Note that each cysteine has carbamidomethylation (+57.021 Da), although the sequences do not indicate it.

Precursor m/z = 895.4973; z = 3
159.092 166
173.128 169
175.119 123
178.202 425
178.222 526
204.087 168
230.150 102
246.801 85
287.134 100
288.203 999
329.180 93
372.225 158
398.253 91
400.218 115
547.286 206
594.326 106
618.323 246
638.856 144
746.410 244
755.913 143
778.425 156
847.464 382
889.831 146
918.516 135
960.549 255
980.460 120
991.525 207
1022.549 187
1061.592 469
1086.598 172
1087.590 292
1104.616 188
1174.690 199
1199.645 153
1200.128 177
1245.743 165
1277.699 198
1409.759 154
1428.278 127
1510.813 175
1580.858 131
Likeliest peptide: ASAGLLGAHAAAITAYALTLTKASGDLR (confidence 0.99)
Mods: none
Formula: C118H198N34O37
Calculated monoisotopic mass: 2683.4657 Da
Precursor error: +1.6 ppm
Matched intensity: 65%
Backbone bonds with an ion: 18 of 27
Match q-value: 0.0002
Precursor neutral mass: 2683.470 Da
Order taken from the database: A1-G4, G7-A8, T14-A15, Y16-A17, S24-D26
Peak assignments: 175.119 [y1]; 230.150 [internal-TK]; 287.134 [b4]; 288.203 [y2]; 329.180 [internal-SAGL]; 372.225 [a5]; 400.218 [b5]; 547.286 [y5]; 594.326 [b14-H2O(2+)]; 618.323 [y6]; 638.856 [b15(2+)]; 746.410 [y7]; 755.913 [b17(2+)]; 778.425 [b9]; 847.464 [y8]; 889.831 [precursor-NH3(3+)]; 918.516 [y18(2+)]; 960.549 [y9]; 991.525 [b12]; 1022.549 [y20(2+)]; 1061.592 [y10]; 1086.598 [y22(2+)]; 1104.616 [b13]; 1174.690 [y11]; 1510.813 [b17]; 1580.858 [y15]

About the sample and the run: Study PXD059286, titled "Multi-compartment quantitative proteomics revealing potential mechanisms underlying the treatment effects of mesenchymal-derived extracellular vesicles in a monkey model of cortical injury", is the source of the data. The sample originates from Macaca mulatta. Recorded for this sample: material: depleted plasma; health: cortical injury of primary motor cortex; time: 14 days after injury (before second infusion). The peptides come from proteins digested with trypsin. Spectra were acquired by HCD fragmentation; the instrument was Orbitrap Fusion Lumos.